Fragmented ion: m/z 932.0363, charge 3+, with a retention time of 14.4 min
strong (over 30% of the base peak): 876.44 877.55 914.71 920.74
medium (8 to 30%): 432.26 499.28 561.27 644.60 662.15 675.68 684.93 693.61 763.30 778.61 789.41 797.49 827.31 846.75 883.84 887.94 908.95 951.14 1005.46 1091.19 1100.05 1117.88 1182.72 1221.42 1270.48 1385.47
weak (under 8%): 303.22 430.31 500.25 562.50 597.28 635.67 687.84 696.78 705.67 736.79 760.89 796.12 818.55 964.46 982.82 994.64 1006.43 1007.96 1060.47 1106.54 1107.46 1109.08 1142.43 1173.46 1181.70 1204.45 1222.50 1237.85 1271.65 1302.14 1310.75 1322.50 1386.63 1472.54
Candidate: [TMT6plex]-EAS[Phospho]PSNSC[Carbamidomethyl]QDSTDTESNNEEQR
Posterior probability: 90%
Alternatives: [TMT6plex]-EASPS[Phospho]NSC[Carbamidomethyl]QDSTDTESNNEEQR (prob. 5%)
Modified residues: a TMT 6/10/11-plex tag on the N-terminus, phosphorylation on S3 and carbamidomethylation on C8; Calculated monoisotopic mass: 2793.0872 Da; Mass error: -0.0 ppm; Intensity explained: 50%; Backbone bonds with an ion: 16 of 21; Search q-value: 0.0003; Protein's organism: Homo sapiens; Neutral mass: 2793.087 Da
Ions assigned (first sequence): 303.22 y2, 432.26 y3, 561.27 y4, 789.41 y6, 876.44 y7, 1005.46 y8, 1106.54 y9, 1221.42 y10, 1322.50 y11, 662.15 y11++, 827.31 y14++, 430.31 b2, 597.28 b3, 1142.43 b8, 1270.48 b9, 1385.47 b10, 1472.54 b11, 736.79 b11++, 1060.47 b17++, 1117.88 b18++, 1310.75 b21++, 1204.45 y10-NH3, 499.28 b3-H3PO4, 797.49 b6-H3PO4, 964.46 b7-H2O, 687.84 b11-H3PO4++, 778.61 b12-H2O++, 796.12 b13-H3PO4++, 846.75 b14-H3PO4++, 763.30 y13++ or b5-H2O, 500.25 b3-H3PO4 isotope, 877.55 y7 isotope, 1006.43 y8 isotope, 1107.46 y9 isotope, 1222.50 y10 isotope, 1271.65 b9 isotope, 1386.63 b10 isotope

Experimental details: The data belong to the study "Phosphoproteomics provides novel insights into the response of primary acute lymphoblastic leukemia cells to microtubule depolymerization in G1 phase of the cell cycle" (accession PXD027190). Source organism: Homo sapiens. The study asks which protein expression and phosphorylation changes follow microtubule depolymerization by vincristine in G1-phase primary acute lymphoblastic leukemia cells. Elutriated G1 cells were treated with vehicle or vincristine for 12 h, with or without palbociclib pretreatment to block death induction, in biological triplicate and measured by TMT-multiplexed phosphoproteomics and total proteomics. Sample details: strain: ALL-5 primary acute lymphoblastic leukemia cells; material: cells (G1 phase, elutriated); health: acute lymphoblastic leukemia; medium: Iscove's Modified Dulbecco's Medium with supplements; extract: phosphopeptide enriched (TiO2 and Fe-NTA). Digestion of the proteins employed trypsin. For these measurements the instrument was Orbitrap Fusion Lumos. MS2 resolution: low (0.5 m/z tolerance).